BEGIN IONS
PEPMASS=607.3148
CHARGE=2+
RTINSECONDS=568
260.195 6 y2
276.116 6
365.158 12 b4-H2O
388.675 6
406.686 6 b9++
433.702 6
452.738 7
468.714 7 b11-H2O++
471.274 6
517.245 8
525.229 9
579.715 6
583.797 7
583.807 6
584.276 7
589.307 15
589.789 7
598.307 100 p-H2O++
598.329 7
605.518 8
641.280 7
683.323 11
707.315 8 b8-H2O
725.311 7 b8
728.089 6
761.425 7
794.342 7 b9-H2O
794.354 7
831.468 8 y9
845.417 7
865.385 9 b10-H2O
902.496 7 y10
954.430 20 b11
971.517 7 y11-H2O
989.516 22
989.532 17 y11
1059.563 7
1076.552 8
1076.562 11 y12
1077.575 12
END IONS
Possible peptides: {"HSSAAAEASAALK": 0.99}
Calculated mass: 1212.6099 Da | Protein: Alanine aminotransferase 2 (Gpt2, Q8BGT5) | Residues: 24-36 | Observed mass: 1212.615 Da

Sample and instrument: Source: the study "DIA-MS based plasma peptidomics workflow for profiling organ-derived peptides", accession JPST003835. Sampled organism(s): Mus musculus. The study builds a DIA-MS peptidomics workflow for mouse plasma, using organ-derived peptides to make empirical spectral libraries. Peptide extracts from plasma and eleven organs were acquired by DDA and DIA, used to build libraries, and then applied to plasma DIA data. The sample: material: liver; extract: endogenous peptide extract. Data were acquired on peptides that had not been treated with a protease. Instrument = timsTOF HT.